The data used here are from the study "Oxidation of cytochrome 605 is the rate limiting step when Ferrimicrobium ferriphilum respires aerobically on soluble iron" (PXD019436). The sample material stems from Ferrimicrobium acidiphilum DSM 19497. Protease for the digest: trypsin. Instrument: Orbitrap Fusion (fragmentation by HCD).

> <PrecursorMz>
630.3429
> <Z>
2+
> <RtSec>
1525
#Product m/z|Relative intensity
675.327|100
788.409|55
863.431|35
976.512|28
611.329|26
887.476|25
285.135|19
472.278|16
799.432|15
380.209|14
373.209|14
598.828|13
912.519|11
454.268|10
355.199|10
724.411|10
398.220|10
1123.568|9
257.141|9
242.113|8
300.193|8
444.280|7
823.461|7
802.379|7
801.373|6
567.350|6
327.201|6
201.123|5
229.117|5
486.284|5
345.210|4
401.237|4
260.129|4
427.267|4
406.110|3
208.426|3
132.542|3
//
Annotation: 675.33 is y6, 788.41 is y7 +I, 887.48 is y8 +V, 260.13 is b3 +ATS, 373.21 is b4 +L, 472.28 is b5 +V, 611.33 is y6-CH4SO, 724.41 is y7-CH4SO, 242.11 is b3-H2O, 355.20 is b4-H2O, 454.27 is b5-H2O, 567.35 is b6-H2O, 444.28 is a5, 201.12 is int(SL), 300.19 is int(SLV), 401.24 is int(TSLV)
Putative peptide: ATSLVIPAM[Oxidation]QGR
ID confidence: 0.90
Close rivals: n/a
Modifications: oxidation on M9 | Chemical formula: C53H94N16O17S | Monoisotopic mass: 1258.6704 Da | Cleavages seen: 4 of 11 | Protein: Glyceraldehyde-3-phosphate dehydrogenase 2 (gap2, A0A0D8FX59) | Protein positions: 216-227 | Species: Ferrimicrobium acidiphilum